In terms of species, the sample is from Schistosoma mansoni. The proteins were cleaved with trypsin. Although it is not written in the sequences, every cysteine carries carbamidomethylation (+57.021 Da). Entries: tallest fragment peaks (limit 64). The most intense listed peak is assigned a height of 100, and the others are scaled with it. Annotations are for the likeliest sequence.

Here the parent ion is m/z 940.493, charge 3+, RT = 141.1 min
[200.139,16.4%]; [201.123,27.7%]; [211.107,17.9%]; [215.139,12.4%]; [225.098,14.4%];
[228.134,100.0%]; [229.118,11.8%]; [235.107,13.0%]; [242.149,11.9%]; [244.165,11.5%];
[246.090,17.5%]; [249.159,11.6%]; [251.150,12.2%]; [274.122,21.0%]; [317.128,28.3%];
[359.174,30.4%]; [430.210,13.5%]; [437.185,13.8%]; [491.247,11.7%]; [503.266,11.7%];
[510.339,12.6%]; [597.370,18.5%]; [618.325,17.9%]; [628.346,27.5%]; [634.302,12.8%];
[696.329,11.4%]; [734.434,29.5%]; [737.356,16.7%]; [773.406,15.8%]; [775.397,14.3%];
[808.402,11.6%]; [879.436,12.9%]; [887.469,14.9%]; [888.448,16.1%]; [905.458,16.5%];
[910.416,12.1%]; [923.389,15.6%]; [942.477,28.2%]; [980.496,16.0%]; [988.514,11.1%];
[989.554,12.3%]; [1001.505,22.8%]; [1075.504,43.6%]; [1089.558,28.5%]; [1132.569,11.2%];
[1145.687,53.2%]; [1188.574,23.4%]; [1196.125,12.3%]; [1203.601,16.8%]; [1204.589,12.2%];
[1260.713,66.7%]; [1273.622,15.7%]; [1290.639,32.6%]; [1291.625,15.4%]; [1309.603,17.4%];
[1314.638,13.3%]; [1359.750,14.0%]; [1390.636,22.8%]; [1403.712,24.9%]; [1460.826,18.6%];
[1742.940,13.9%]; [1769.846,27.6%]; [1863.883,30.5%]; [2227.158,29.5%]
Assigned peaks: y4 (510.339), y5 (597.370), y6 (734.434), y11 (1145.687), y12 (1260.713), y13 (1359.750), y14 (1460.826), y21 (2227.158), b2 (228.134), b3 (359.174), b4 (430.210), b2-NH3 (211.107), b11-H2O (1204.589), b18-H2O^2+ (942.477), a2 (200.139), int(VAA) (242.149), int(NMA) (317.128), int(YLC) (437.185)
Possible identities:
1) INMAYLCIVGSHTVN(deam)GVAAIHSHLLK: 90%
Molecular formula: C125H203N35O35S2; Monoisotopic mass: 2818.4622 Da; Intensity explained: 39%; Bonds covered: 11 of 25; From protein: Alpha-1,4 glucan phosphorylase (A0A3Q0KNL7); Position in protein: 433-458; Neutral mass: 2818.457 Da; Order not shown by the fragments: I1-N2, L6-H12, G16-I20, H23-K26